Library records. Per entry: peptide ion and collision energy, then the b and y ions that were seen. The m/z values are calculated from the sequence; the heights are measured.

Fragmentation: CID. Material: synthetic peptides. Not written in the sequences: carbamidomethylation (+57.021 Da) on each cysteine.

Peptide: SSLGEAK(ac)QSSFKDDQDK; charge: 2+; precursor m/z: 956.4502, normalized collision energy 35
345.177/1 "b(4)"
390.198/21 "y(3)"
422.214/1 "b(8)²⁺"
474.219/5 "b(5)"
505.225/38 "y(4)"
509.246/10 "b(10)²⁺"
535.243/1 "y(9)²⁺"
545.257/6 "b(6)"
582.780/2 "b(11)²⁺"
599.273/1 "y(10)²⁺"
620.252/39 "y(5)"
646.828/1 "b(12)²⁺"
684.326/5 "y(11)²⁺"
715.362/14 "b(7)"
719.844/44 "y(12)²⁺"
748.347/38 "y(6)"
761.855/2 "b(14)²⁺"
784.365/11 "y(13)²⁺"
812.876/59 "y(14)²⁺"
825.884/17 "b(15)²⁺"
843.421/18 "b(8)"
869.418/65 "y(15)²⁺"
883.397/26 "b(16)²⁺"
895.416/37 "y(7)"
912.934/16 "y(16)²⁺"
930.453/22 "b(9)"
982.448/48 "y(8)"
1017.485/3 "b(10)"
1069.480/100 "y(9)"
1164.553/9 "b(11)"
1197.538/36 "y(10)"
1292.648/18 "b(12)"
1367.644/49 "y(11)"
1407.675/56 "b(13)"
1438.681/36 "y(12)"
1522.702/60 "b(14)"
1567.724/4 "y(13)"
1624.745/7 "y(14)"
1650.761/12 "b(15)"
1765.787/15 "b(16)"

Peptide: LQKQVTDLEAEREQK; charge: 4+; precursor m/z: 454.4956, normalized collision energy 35
242.150/9 "b(2)"
275.171/5 "y(2)"
280.661/2 "y(4)²⁺"
299.190/4 "b(5)²⁺"
334.845/1 "y(8)³⁺"
349.713/4 "b(6)²⁺"
370.245/1 "b(3)"
380.701/11 "y(6)²⁺"
407.227/16 "b(7)²⁺"
439.893/3 "y(11)³⁺"
445.222/7 "y(7)²⁺"
463.769/2 "b(8)²⁺"
471.256/2 "b(12)³⁺"
498.303/4 "b(4)"
501.764/35 "y(8)²⁺"
514.270/18 "b(13)³⁺"
525.278/100 "y(13)³⁺"
528.290/2 "b(9)²⁺"
556.957/17 "b(14)³⁺"
559.278/47 "y(9)²⁺"
560.315/34 "y(4)"
563.809/3 "b(10)²⁺"
567.964/26 "y(14)³⁺"
597.372/4 "b(5)"
609.802/37 "y(10)²⁺"
659.336/5 "y(11)²⁺"
706.381/2 "b(12)²⁺"
723.365/10 "y(12)²⁺"

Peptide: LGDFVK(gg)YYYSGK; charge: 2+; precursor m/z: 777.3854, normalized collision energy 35
286.140/9 "b(3)"
291.166/18 "y(3)"
433.208/6 "b(4)"
454.230/32 "y(4)"
511.751/4 "y(7)²⁺"
532.277/16 "b(5)"
561.285/7 "y(8)²⁺"
617.293/40 "y(5)"
634.819/22 "y(9)²⁺"
675.822/1 "b(10)²⁺"
692.333/21 "y(10)²⁺"
720.843/43 "y(11)²⁺"
780.356/7 "y(6)"
937.478/20 "b(7)"
1022.494/100 "y(7)"
1100.541/22 "b(8)"
1121.563/27 "y(8)"
1263.604/19 "b(9)"
1268.631/7 "y(9)"
1350.636/7 "b(10)"
1383.658/1 "y(10)"
1407.658/2 "b(11)"
1440.679/1 "y(11)"

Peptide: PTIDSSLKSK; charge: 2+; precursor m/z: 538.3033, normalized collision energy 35
199.108/33 "b(2)"
234.145/20 "y(2)"
312.192/7 "b(3)"
362.240/13 "y(3)"
382.711/7 "y(7)²⁺"
421.735/7 "b(8)²⁺"
427.219/87 "b(4)"
439.253/20 "y(8)²⁺"
465.251/13 "b(9)²⁺"
475.324/20 "y(4)"
489.777/53 "y(9)²⁺"
514.251/20 "b(5)"
562.356/20 "y(5)"
601.283/7 "b(6)"
649.388/100 "y(6)"
714.367/33 "b(7)"
764.415/67 "y(7)"
842.462/33 "b(8)"
877.499/100 "y(8)"
929.494/33 "b(9)"
978.547/27 "y(9)"

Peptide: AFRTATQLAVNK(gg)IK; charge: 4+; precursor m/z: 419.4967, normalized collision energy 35
147.113/13 "y(1)"
219.113/6 "b(2)"
238.634/2 "b(4)²⁺"
251.671/5 "y(3)²⁺"
260.197/40 "y(2)"
274.153/8 "b(5)²⁺"
300.527/10 "y(7)³⁺"
308.692/16 "y(4)²⁺"
324.677/23 "b(6)²⁺"
343.213/13 "y(8)³⁺"
358.227/29 "y(5)²⁺"
375.214/10 "b(3)"
376.896/13 "y(9)³⁺"
388.706/32 "b(7)²⁺"
393.745/60 "y(6)²⁺"
400.575/54 "y(10)³⁺"
445.248/50 "b(8)²⁺"
450.287/100 "y(7)²⁺"
472.597/30 "b(12)³⁺"
476.262/6 "b(4)"
480.767/63 "b(9)²⁺"
486.291/33 "y(12)³⁺"
502.335/30 "y(3)"
510.291/39 "b(13)³⁺"
514.317/18 "y(8)²⁺"
530.301/15 "b(10)²⁺"
535.314/15 "y(13)³⁺"
547.299/16 "b(5)"
564.840/19 "y(9)²⁺"
587.322/7 "b(11)²⁺"
600.359/4 "y(10)²⁺"
616.378/52 "y(4)"
648.346/8 "b(6)"
650.883/1 "y(11)²⁺"
708.391/6 "b(12)²⁺"
715.446/21 "y(5)"
728.933/1 "y(12)²⁺"
776.405/11 "b(7)"
786.483/4 "y(6)"
889.489/1 "b(8)"
899.567/1 "y(7)"
960.526/3 "b(9)"

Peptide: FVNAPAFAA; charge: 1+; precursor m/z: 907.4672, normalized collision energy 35
308.160/1 "y(3)"
432.224/3 "b(4)"
476.250/60 "y(5)"
529.277/2 "b(5)"
547.287/10 "y(6)"
600.314/10 "b(6)"
661.330/13 "y(7)"
747.382/64 "b(7)"
818.420/100 "b(8)"

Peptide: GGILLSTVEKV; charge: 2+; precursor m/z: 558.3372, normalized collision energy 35
228.134/21 "b(3)"
246.181/16 "y(2)"
341.218/42 "b(4)"
375.224/16 "y(3)"
444.774/7 "y(8)²⁺"
454.302/100 "b(5)"
474.292/14 "y(4)"
499.798/70 "b(10)²⁺"
501.316/14 "y(9)²⁺"
529.826/60 "y(10)²⁺"
541.334/47 "b(6)"
575.340/19 "y(5)"
642.382/7 "b(7)"
662.372/91 "y(6)"
741.451/16 "b(8)"
775.456/60 "y(7)"
870.493/47 "b(9)"
888.540/28 "y(8)"
998.588/47 "b(10)"

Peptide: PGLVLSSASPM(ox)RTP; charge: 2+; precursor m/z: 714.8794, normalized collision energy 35
268.166/15 "b(3)"
367.234/22 "b(4)"
373.219/3 "y(3)"
480.318/25 "b(5)"
520.255/1 "y(4)"
531.766/1 "y(10)²⁺"
567.350/17 "b(6)"
581.300/1 "y(11)²⁺"
606.824/13 "b(12)²⁺"
617.308/40 "y(5)"
637.842/2 "y(12)²⁺"
654.382/4 "b(7)"
657.348/100 "b(13)²⁺"
666.353/5 "y(13)²⁺"
704.340/22 "y(6)"
725.419/4 "b(8)"
775.377/21 "y(7)"
812.451/15 "b(9)"
862.409/52 "y(8)"
949.441/63 "y(9)"
1056.539/2 "b(11)"
1062.525/37 "y(10)"
1161.593/7 "y(11)"
1212.641/3 "b(12)"
1313.688/2 "b(13)"

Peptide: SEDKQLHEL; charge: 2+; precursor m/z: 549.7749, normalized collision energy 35
217.082/11 "b(2)"
261.145/5 "y(2)"
320.177/1 "y(5)²⁺"
332.109/6 "b(3)"
384.224/8 "y(6)²⁺"
398.203/23 "y(3)"
419.706/29 "b(7)²⁺"
441.738/52 "y(7)²⁺"
460.204/4 "b(4)"
484.228/100 "b(8)²⁺"
506.259/4 "y(8)²⁺"
511.287/12 "y(4)"
588.262/6 "b(5)"
639.346/9 "y(5)"
701.346/18 "b(6)"
767.441/10 "y(6)"
838.405/37 "b(7)"
882.468/17 "y(7)"
967.448/1 "b(8)"

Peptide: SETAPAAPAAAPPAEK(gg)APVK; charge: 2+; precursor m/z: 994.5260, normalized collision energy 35
343.234/2 "y(3)"
414.271/2 "y(4)"
557.257/2 "b(6)"
628.294/13 "b(7)"
656.409/2 "y(5)"
680.883/12 "y(13)²⁺"
716.401/5 "y(14)²⁺"
751.920/1 "y(15)²⁺"
796.384/2 "b(9)"
800.446/54 "y(16)²⁺"
835.965/6 "y(17)²⁺"
867.421/5 "b(10)"
886.489/4 "y(18)²⁺"
921.473/4 "b(19)²⁺"
938.458/20 "b(11)"
953.541/3 "y(8)"
1050.594/80 "y(9)"
1121.631/19 "y(10)"
1192.668/8 "y(11)"
1263.706/2 "y(12)"
1360.758/100 "y(13)"
1431.795/6 "y(14)"
1502.833/1 "y(15)"
1574.781/1 "b(16)"
1599.885/7 "y(16)"
1645.818/4 "b(17)"